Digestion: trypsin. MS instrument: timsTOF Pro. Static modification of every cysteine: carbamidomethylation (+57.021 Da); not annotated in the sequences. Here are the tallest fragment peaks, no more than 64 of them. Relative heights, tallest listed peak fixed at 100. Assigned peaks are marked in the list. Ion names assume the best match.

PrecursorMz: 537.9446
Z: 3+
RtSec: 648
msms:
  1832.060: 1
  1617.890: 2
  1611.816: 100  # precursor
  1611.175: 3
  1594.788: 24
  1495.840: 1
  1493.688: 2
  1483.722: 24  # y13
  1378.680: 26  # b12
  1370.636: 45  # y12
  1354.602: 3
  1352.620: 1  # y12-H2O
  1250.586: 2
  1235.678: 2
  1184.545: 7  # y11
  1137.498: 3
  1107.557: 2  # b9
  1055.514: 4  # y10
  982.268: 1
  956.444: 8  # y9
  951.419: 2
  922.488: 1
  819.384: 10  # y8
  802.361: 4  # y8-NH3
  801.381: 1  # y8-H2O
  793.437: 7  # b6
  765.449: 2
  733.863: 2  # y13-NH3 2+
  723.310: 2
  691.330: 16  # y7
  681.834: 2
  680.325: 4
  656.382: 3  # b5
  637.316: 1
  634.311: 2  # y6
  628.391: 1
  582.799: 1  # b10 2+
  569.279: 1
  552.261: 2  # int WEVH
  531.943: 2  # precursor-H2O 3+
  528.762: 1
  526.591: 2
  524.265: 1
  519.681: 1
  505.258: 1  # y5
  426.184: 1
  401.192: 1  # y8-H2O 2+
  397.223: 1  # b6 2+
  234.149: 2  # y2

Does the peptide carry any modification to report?
Nope.

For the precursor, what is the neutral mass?
It comes to 1610.812 Da, via (m/z − 1.00728) × 3.

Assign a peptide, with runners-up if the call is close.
{"KIWEVHQGEGVDSK": "99%"}

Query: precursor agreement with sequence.
Referenced to the computed m/z of 537.9424, the error is +4.2 ppm.

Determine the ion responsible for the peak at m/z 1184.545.
Ion: y11. m/z: 1184.545. Corresponds to the last 11 residues (EVHQGEGVDSK), charge 1+.

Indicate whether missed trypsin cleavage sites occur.
1 skipped, after K1.